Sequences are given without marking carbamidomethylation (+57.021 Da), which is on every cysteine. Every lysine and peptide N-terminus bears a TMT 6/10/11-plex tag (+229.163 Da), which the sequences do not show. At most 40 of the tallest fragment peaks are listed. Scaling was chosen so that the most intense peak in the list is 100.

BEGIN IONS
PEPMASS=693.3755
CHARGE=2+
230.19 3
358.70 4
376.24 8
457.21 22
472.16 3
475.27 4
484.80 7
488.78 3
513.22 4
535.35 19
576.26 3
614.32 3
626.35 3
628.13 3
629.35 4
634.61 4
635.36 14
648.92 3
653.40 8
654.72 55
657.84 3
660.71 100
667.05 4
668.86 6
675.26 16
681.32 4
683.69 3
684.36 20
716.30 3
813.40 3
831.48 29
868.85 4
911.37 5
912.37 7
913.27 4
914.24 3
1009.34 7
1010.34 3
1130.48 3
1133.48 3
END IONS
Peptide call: SAS[+79.9663]PSTAVK, good / S[+79.9663]ASPSTAVK, speculative
These differ only in where the modification sits.
Modified residues: phosphorylation on S3
Formula: C51[13C]8H103N12[15N]2O21P
Calculated monoisotopic mass: 1384.7369 Da
Protein match: Mitochondria-eating protein (SPATA18, Q8TC71)
Position in protein: 274-282
Neutral mass: 1384.736 Da
Explained peaks, assuming the first:
831.48	y6
457.21	b3-H3PO4 or y2-H2O
684.36	p-H2O²⁺
535.35	y8²⁺
376.24	y1
912.37	b8-H3PO4
911.37	b7
475.27	y2
629.35	y4-H2O
913.27	b8-H3PO4 M+1
716.30	y5-H2O

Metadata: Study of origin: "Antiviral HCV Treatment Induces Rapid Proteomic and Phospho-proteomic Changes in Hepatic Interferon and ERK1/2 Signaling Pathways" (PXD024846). Sample species: Homo sapiens. Experimental condition: material: liver biopsy; clinical group: chronic hepatitis C virus infection; treatment: before and after direct-acting antiviral therapy mixed in TMT plex. Measured on Orbitrap Fusion. Fragment masses are of low resolution, good to about 0.5 m/z.